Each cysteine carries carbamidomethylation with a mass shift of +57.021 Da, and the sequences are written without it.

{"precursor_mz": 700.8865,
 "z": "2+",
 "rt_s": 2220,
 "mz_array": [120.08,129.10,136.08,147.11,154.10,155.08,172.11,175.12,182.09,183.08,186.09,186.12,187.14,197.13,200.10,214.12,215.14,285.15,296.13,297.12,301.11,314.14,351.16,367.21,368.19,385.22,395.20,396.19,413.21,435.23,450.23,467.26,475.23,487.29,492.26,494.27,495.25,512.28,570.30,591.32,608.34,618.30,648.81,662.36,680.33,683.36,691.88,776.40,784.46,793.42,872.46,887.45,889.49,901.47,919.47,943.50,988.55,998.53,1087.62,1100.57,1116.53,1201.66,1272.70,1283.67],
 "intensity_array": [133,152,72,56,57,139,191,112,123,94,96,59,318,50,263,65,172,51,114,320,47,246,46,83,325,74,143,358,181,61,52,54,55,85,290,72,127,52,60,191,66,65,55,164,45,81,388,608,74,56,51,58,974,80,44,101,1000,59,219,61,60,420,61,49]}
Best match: QANVVINAVGPYR - high, 99%
Modifications: none; Formula: C62H101N19O18; Precursor mass error: +0.9 ppm; Taxon: Caenorhabditis elegans; Observed mass: 1399.758 Da; Order not shown by the fragments: P11-Y12
Fragment matches: {"136.08": "Imm-Y", "155.08": "int GP", "172.11": "a2", "175.12": "y1", "182.09": "b2-H2O", "183.08": "b2-NH3", "186.09": "int AN", "186.12": "int NV-CO", "200.10": "b2", "214.12": "int NV", "285.15": "int ANV", "296.13": "b3-H2O", "297.12": "b3-NH3", "314.14": "b3", "385.22": "a4", "395.20": "b4-H2O", "396.19": "b4-NH3", "413.21": "b4", "435.23": "y3", "475.23": "y4-NH3", "492.26": "y4", "494.27": "b5-H2O", "495.25": "b5-NH3", "512.28": "b5", "591.32": "y5", "608.34": "b6-NH3", "662.36": "y6", "691.88": "p-H2O 2+", "776.40": "y7", "793.42": "b8-NH3", "872.46": "y8-NH3", "889.49": "y8", "988.55": "y9", "1087.62": "y10", "1201.66": "y11", "1272.70": "y12"}

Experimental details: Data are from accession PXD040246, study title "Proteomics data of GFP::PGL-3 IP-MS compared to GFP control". The analysed material came from Caenorhabditis elegans. Sample details: material: embryos; treatment: heat stress (26 °C); extract: GFP-Trap immunoprecipitation. For digestion, trypsin was used. How were the spectra acquired? On Orbitrap Exploris 480, using HCD.